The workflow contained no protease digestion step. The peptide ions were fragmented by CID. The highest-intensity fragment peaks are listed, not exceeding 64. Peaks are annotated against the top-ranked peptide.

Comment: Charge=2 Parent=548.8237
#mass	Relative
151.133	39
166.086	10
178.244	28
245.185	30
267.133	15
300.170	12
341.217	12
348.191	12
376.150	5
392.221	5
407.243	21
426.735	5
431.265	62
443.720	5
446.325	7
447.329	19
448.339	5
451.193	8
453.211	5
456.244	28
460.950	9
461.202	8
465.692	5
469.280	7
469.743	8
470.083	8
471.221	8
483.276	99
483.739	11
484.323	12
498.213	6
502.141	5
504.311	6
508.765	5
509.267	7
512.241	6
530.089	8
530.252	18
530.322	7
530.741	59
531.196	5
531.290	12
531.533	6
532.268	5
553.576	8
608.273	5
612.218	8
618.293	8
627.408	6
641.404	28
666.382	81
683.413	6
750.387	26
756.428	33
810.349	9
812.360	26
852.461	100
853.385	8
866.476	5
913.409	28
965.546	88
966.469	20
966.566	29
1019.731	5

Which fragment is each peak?
245.19 y2, 431.27 y3, 641.40 y5, 756.43 y6, 341.22 b3, 456.24 b4, 666.38 b6, 852.46 b7, 965.55 b8, 866.48 y7-H2O

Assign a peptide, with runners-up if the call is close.
* VLQDPIWLL (0.98)

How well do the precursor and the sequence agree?
Theoretical m/z 548.8237; mass error 0.0 ppm.

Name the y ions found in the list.
y2, y3, y5 and y6.

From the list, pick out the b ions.
b3, b4, b6, b7 and b8.